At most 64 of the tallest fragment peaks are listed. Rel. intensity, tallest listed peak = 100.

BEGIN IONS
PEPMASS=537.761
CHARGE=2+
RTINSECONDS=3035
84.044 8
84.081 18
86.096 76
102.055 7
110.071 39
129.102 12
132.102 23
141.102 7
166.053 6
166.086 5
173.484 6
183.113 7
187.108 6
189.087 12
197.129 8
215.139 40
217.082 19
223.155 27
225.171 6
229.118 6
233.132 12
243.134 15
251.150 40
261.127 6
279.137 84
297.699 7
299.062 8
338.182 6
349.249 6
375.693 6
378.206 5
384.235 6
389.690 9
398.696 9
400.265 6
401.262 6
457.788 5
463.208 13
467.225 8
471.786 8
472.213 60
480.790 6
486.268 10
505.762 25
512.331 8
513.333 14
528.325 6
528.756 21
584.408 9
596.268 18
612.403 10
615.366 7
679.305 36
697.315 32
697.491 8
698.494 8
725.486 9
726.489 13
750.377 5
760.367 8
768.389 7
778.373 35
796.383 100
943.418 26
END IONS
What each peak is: 796.383 [b7+] | 279.137 [y2+] | 86.096 [Imm-L/I] | 472.213 [b8++] | 215.139 [y2-CH4SO+] | 251.150 [b2+] | 110.071 [Imm-H] | 679.305 [b6-H2O+] | 778.373 [b7-H2O+] | 697.315 [b6+] | 223.155 [a2+] | 943.418 [b8+] | 505.762 [precursor-CH4SO++] | 132.102 [y1+] | 528.756 [precursor-H2O++] | 217.082 [SE internal] | 596.268 [b5+] | 463.208 [b8-H2O++] | 189.087 [SE-CO internal] | 398.696 [b7++] | 389.690 [b7-H2O++] | 467.225 [b4+] | 84.044 [Imm-E-H2O] | 102.055 [Imm-E] | 768.389 [a7+] | 338.182 [b3+] | 261.127 [y2-H2O+] | 378.206 [y3+]
First choice: HLSEETVM(+15.99)L
Confidence in the match: 0.99
Other possibilities: none
Mods: oxidation on M8; Monoisotopic mass: 1073.5063 Da; Order not shown by the fragments: H1-L2

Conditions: Taxon: Homo sapiens. Experimental condition: run type: fraction series; strain: SK-N-MC expressing HLA-A*02:01; material: cells; health: Ewing sarcoma; treatment: interferon gamma; dose: 100 IU/mL; time: 24 h; extract: HLA class I peptides (bb7.2 immunoprecipitation); fraction: 10. The peptides under study were measured in the absence of a protease digestion step. Mass spectrometer Orbitrap Fusion, fragmentation HCD.